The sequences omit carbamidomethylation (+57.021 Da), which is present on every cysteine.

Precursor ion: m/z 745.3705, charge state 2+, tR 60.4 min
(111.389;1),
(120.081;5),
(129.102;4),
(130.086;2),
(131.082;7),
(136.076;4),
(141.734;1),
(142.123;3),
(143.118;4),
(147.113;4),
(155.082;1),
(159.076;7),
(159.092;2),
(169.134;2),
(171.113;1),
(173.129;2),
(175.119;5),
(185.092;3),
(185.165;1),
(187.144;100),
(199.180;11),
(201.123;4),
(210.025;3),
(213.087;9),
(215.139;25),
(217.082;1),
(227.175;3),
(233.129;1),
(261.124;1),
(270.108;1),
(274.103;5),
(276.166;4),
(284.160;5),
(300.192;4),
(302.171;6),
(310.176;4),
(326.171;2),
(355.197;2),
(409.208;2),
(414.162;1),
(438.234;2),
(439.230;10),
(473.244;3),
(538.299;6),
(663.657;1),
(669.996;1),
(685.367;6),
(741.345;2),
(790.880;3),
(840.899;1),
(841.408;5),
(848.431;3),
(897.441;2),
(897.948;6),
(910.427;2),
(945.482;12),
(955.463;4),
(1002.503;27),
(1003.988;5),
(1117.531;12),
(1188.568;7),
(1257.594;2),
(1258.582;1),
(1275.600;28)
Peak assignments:
y1 175.119
y2 276.166
y3 439.230
y4 538.299
y5 685.367
y6 848.431
y7 945.482
y7^2 473.244
y8 1002.503
y9 1117.531
y10 1188.568
y11 1275.600
b2 215.139
b3 302.171
y11-H2O 1257.594
y11-NH3 1258.582
b3-H2O 284.160
b4-H2O 355.197
a2 187.144
SA-CO internal 131.082
GP internal 155.082
SA internal 159.076
IS-CO internal 173.129
IS internal 201.123
PY-CO internal 233.129
PY internal 261.124
DGP internal 270.108
SAD internal 274.103
imm. F 120.081
imm. Y 136.076
Leading candidate: TISADGPYFVYTR, 99%
Elemental formula: C69H100N16O21; Calculated mass: 1488.7249 Da; Error: +1.0 ppm; Intensity explained: 74%; Backbone bonds with an ion: 11 of 12; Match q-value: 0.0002; Protein's organism: Porites lobata; Precursor neutral mass: 1488.726 Da; Order not shown by the fragments: T1-I2

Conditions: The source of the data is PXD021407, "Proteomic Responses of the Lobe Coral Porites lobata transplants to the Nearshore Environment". The sample originates from Porites lobata. Reciprocal transplant experiment with lobe coral colonies from a polluted nearshore site and a less polluted offshore site, testing whether the populations are locally adapted. Fragments of three colonies per population were back- or cross-transplanted for 30 days (4 origin-by-site treatments) and the coral host proteome was compared. Experimental condition: material: coral fragment; extract: host S9 post-mitochondrial protein fraction, tryptic digest. Proteins were cut into peptides with trypsin. Peptides were fragmented with HCD and the spectra were recorded on Q Exactive.